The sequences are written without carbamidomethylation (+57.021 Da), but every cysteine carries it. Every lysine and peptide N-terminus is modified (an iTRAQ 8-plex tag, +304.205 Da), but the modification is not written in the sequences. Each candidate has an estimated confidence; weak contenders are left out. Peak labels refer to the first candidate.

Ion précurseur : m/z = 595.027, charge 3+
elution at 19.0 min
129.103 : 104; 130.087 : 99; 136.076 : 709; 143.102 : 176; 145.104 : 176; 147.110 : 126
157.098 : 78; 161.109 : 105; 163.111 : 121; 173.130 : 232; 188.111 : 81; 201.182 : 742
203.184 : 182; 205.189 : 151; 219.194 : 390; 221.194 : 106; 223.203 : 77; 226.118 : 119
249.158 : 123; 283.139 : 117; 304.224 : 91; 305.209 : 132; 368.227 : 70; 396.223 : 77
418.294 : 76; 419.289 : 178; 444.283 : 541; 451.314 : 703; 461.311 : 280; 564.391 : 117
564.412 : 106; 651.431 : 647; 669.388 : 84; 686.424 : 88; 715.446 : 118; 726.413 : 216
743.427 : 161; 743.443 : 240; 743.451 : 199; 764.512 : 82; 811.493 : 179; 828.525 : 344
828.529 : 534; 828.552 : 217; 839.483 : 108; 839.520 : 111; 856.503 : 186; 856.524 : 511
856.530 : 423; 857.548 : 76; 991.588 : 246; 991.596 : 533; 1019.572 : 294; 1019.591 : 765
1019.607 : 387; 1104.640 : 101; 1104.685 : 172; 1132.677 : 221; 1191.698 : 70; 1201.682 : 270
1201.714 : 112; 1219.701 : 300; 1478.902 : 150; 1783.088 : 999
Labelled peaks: 136.076: imm. Y, 283.139: int. PQG, 305.209: cleaved tag, 396.223: int. PQGL, 451.314: y1, 461.311: b1, 651.431: y3, 669.388: b3-NH3, 686.424: b3, 715.446: a4, 726.413: b4-NH3, 743.443: b4, 764.512: y4, 828.529: a5, 856.530: b5, 991.596: a6, 1019.591: b6, 1104.685: a7, 1132.677: b7, 1191.698: a8, 1201.714: b8-H2O, 1219.701: b8, 1783.088: prec
Ranking:
1. RPQGLYISLK	almost certain
PTMs: only the fixed ones | Formula: C68[13C]14H139N21[15N]2O20 | Monoisotopic mass: 1782.0977 Da | Explained intensity: 49% | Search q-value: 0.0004 | Residues whose order the peaks leave open: P2-Q3

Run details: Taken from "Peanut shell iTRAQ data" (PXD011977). Organism of origin: Arachis hypogaea. The digest was prepared with trypsin. The spectra were recorded on TripleTOF 5600.